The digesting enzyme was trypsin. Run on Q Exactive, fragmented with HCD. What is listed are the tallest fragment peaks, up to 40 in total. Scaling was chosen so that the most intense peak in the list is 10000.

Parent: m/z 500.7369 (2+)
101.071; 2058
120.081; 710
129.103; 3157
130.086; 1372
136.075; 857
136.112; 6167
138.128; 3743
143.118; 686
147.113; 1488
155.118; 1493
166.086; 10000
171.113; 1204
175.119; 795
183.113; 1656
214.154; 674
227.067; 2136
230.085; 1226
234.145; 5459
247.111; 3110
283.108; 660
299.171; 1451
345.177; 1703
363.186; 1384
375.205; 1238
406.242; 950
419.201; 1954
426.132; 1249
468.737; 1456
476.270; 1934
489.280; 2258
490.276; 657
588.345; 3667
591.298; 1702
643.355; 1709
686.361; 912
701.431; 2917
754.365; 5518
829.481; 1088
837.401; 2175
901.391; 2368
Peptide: VM(+15.99)YDIESK (75%) or VM(+15.99)YDLESK (25%)
I/L variants: identical fragment masses.
Neutral mass: 999.459 Da
Assigned peaks for the leading candidate: 129.103 = y1-H2O+, 130.086 = y1-NH3+, 136.075 = immonium Y, 147.113 = y1+, 183.113 = b2-CH4SO+, 234.145 = y2+, 247.111 = b2+, 345.177 = y3-H2O+, 363.186 = y3+, 426.132 = int M(+15.99)YD, 468.737 = p-CH4SO++, 476.270 = y4+, 591.298 = y5+, 754.365 = y6+, 837.401 = y7-CH4SO+, 901.391 = y7+